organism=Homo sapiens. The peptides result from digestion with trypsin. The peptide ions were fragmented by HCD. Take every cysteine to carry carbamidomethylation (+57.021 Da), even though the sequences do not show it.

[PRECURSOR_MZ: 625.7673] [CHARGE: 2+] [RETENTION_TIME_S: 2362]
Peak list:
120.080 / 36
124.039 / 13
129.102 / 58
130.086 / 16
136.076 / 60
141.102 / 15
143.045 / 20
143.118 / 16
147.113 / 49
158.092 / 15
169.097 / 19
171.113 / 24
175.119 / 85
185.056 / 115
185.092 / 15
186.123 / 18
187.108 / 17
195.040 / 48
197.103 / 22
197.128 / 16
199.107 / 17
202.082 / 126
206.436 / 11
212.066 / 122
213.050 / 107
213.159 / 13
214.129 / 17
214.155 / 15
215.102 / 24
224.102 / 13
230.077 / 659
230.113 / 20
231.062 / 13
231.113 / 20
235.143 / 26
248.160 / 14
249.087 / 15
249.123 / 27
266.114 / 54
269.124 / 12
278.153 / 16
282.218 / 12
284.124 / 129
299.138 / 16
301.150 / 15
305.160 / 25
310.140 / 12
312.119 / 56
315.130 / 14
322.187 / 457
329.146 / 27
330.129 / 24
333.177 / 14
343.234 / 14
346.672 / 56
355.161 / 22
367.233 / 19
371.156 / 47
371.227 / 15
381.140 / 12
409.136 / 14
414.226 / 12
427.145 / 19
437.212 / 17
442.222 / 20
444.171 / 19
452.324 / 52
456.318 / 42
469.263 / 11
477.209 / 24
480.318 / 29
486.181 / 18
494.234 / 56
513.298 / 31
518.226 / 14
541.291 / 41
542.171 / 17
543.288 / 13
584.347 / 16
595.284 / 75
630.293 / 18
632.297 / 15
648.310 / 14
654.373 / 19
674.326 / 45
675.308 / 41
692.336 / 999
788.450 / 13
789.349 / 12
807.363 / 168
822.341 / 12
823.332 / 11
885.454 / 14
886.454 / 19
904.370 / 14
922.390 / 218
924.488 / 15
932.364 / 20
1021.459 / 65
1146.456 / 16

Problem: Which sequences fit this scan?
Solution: DNVDDPTGN[Deamidated]FR, probability 0.99

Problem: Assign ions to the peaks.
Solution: 120.080 [imm F], 158.092 [y(1)-17], 171.113 [int. PT-28], 175.119 [y(1)], 187.108 [int. VD-28], 199.107 [int. PT], 202.082 [a(2)], 212.066 [b(2)-18], 213.050 [b(2)-17], 215.102 [int. VD], 230.077 [b(2)], 231.062 [int. DD], 301.150 [a(3)], 305.160 [y(2)-17], 312.119 [b(3)-17], 322.187 [y(2)], 329.146 [b(3)], 330.129 [int. VDD], 346.672 [y(6)^2+], 371.156 [int. DPTG], 427.145 [b(4)-17], 437.212 [y(3)], 444.171 [b(4)], 477.209 [y(4)-17], 494.234 [y(4)], 518.226 [int. PTGN[Deamidated]F], 542.171 [b(5)-17], 595.284 [y(5)], 674.326 [y(6)-18], 675.308 [y(6)-17], 692.336 [y(6)], 789.349 [y(7)-18], 807.363 [y(7)], 922.390 [y(8)], 1021.459 [y(9)]

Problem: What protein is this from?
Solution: Vesicular integral-membrane protein VIP36 (LMAN2, Q12907), residues 304 to 314.